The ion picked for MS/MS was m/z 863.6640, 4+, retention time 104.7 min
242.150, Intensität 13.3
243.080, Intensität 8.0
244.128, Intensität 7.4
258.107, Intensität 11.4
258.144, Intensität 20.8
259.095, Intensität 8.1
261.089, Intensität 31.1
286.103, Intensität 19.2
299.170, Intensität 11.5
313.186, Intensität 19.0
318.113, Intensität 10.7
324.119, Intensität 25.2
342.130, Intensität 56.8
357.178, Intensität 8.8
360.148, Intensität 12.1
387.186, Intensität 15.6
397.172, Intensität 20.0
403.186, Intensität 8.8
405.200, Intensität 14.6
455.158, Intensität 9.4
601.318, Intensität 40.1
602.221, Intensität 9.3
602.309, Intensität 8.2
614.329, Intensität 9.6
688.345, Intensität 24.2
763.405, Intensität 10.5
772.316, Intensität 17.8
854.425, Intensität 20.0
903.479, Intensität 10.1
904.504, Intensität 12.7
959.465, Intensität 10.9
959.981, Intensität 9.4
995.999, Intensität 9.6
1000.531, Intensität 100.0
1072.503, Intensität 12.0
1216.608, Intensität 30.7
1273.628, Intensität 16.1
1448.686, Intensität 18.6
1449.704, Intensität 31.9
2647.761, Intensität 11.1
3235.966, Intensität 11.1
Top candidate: ETEMEGLVSSEVATAIQEVTMSEPSKSPVEEK
Conf.: 90%
PTMs: none | Chemical formula: C144H239N35O58S2 | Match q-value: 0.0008 | Protein match: Chemotaxis protein CheA (BG04_1087, A0A0B6APW4)
Matched peaks: 1000.531 y9, 342.130 b3-H2O, 601.318 y5, 261.089 EM internal, 1216.608 y11, 688.345 y6, 258.144 y2-H2O, 313.186 AIQ internal, 1448.686 y13, 772.316 b7-H2O, 1273.628 y24-NH3²⁺, 387.186 y3-H2O, 405.200 y3, 242.150 IQ internal, 258.107 QE internal, 959.465 y17²⁺, 318.113 MEG internal, 903.479 y8, 602.221 b5-H2O, 357.178 QEV internal, 259.095 EE internal, 243.080 EM-H2O internal, 244.128 y4-NH3²⁺

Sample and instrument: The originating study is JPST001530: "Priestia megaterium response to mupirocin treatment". This one is from Priestia megaterium NBRC 15308 = ATCC 14581. Recorded for this sample: strain: NBRC 15308 (ATCC 14581). The protein sample was treated with trypsin for digestion. Which instrument? Q Exactive.